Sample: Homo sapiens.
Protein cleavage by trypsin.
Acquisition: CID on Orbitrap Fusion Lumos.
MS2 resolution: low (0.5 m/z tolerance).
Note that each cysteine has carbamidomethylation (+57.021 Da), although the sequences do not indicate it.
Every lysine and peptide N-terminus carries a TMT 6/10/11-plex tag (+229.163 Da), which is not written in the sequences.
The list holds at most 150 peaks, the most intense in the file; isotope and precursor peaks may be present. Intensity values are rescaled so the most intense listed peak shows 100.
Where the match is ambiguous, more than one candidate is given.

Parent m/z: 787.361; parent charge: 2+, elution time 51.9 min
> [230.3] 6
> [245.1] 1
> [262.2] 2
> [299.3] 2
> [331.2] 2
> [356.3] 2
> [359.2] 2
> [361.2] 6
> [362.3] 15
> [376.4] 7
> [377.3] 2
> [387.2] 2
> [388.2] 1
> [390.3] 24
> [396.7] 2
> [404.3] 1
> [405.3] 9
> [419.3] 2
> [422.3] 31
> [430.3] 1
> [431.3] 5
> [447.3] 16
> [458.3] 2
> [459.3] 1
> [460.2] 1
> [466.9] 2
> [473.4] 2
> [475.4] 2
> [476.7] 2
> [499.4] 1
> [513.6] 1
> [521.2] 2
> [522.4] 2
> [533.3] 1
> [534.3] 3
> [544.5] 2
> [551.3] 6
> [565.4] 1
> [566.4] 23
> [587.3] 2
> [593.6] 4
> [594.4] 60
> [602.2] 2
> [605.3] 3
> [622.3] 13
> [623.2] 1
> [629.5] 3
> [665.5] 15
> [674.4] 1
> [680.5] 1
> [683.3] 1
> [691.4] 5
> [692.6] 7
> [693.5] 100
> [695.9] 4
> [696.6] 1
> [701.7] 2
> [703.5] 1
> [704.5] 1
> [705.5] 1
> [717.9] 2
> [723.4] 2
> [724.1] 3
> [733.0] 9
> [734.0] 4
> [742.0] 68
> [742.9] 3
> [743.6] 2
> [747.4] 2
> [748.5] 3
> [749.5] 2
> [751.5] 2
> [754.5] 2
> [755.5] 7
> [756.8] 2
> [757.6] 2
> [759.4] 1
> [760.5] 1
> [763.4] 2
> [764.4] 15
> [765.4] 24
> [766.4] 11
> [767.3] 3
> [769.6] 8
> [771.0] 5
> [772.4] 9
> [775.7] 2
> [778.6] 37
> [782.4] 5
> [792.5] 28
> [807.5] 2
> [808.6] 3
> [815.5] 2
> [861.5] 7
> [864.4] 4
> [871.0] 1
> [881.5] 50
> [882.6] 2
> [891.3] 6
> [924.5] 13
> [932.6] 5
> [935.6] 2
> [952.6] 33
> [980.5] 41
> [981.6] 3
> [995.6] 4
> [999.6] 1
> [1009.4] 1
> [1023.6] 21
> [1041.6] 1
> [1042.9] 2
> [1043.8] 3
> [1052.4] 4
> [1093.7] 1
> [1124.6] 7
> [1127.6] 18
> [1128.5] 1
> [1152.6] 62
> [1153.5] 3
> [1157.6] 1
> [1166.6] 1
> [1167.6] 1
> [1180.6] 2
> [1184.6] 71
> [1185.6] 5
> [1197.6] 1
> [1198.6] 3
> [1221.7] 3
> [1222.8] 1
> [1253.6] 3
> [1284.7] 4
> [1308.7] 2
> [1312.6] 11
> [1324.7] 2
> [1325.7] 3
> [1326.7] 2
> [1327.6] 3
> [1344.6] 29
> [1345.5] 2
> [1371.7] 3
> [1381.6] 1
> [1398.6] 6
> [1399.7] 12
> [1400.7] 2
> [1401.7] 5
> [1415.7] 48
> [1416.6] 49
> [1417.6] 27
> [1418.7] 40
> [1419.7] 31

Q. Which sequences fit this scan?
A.
- CGFVVCAECSR, 99%

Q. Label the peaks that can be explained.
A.
mz,ion
262.2,y2
362.3,a1
390.3,b1
405.3,y3-NH3
422.3,y3
447.3,b2
534.3,y4-NH3
551.3,y4
566.4,a3
594.4,b3
605.3,y5-NH3
622.3,y5
623.2,y5+i
665.5,a4
693.5,b4
764.4,y6-H2O or a5
765.4,y6-NH3
766.4,y6-NH3+i
778.6,parent-H2O(2+)
782.4,y6
792.5,b5
864.4,y7-NH3
881.5,y7
882.6,y7+i
924.5,a6
952.6,b6
980.5,y8
981.6,y8+i
995.6,a7
1023.6,b7
1124.6,a8
1127.6,y9
1128.5,y9+i
1152.6,b8
1153.5,b8+i
1184.6,y10
1185.6,y10+i
1312.6,b9
1371.7,a10
1399.7,b10
1400.7,b10+i